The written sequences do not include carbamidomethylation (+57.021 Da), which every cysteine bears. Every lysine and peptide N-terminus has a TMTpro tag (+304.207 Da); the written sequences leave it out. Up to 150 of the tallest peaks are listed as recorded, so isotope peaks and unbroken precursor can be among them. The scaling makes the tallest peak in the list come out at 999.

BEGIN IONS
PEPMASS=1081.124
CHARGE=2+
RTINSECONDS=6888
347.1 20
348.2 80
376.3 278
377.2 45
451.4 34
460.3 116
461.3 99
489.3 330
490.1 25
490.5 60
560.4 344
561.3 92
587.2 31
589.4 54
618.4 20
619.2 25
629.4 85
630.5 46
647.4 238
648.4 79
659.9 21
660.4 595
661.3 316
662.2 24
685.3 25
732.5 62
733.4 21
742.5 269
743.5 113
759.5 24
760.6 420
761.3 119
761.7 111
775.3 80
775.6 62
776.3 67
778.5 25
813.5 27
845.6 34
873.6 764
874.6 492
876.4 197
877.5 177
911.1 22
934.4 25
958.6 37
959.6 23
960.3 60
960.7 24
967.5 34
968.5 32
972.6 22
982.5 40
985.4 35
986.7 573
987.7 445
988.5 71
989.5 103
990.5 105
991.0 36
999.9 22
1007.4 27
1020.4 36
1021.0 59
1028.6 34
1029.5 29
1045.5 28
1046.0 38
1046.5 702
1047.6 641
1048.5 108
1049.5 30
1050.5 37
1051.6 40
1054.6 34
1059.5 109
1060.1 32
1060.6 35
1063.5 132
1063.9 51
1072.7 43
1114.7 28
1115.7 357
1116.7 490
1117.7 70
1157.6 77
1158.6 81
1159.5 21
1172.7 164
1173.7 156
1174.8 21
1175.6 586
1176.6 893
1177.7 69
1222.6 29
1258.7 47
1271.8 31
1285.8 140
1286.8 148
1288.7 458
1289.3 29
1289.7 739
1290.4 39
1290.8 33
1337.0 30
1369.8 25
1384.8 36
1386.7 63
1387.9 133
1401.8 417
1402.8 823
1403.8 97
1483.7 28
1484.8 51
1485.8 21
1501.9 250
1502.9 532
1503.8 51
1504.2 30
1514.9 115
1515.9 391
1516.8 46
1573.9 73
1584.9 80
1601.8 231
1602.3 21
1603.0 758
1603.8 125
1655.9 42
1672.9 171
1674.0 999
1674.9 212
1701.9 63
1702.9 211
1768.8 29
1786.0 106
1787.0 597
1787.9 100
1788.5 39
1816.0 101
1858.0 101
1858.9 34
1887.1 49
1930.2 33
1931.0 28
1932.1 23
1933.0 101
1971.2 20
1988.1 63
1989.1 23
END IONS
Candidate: AIASLLIEGLTDAEIATR
Match probability: 99%
Monoisotopic mass: 2160.2326 Da | Matched intensity: 47% | Protein match: Regulatory protein (KY5_4238c, A0A291QCL9) | Organism: Streptomyces formicae | Order not fixed by the main ion series: A16-R18
Annotated peaks: y3 at 347.1, y4 at 460.3, y5 at 589.4, y6 at 660.4, y7 at 775.3, y8 at 876.4, y9 at 989.5, y10 at 1046.5, y11 at 1175.6, y12 at 1288.7, y13 at 1401.8, y14 at 1514.9, y15 at 1601.8, y16 at 1672.9, y17 at 1786.0, b1 at 376.3, b2 at 489.3, b3 at 560.4, b4 at 647.4, b5 at 760.6, b6 at 873.6, b7 at 986.7, b8 at 1115.7, b9 at 1172.7, b10 at 1285.8, b12 at 1501.9, b14 at 1701.9, y9-NH3 at 972.6, y10-H2O at 1028.6, y11-H2O at 1157.6, y11-NH3 at 1158.6, y12-NH3 at 1271.8, y13-NH3 at 1384.8, y15-NH3 at 1584.9, y16-NH3 at 1655.9, b4-H2O at 629.4, b5-H2O at 742.5, a1 at 348.2, a5 at 732.5, a6 at 845.6, a7 at 958.6, b1 M+1 at 377.2, b3 M+1 at 561.3, b4-H2O M+1 at 630.5, b4 M+1 at 648.4, y6 M+1 at 661.3, b5-H2O M+1 at 743.5, b6 M+1 at 874.6, b7 M+1 at 987.7, y11-NH3 M+1 at 1159.5

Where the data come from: Sample from Streptomyces formicae. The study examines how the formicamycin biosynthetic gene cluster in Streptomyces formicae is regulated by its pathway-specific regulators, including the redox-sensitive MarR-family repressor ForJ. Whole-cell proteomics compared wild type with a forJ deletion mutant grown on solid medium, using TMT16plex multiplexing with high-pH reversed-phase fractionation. Sample conditions: material: whole-cell biomass; medium: SFM agar; time: 5 days growth. The digesting enzyme was trypsin. MS/MS on Orbitrap Eclipse, fragmentation by CID. Fragment tolerance: 0.5 m/z.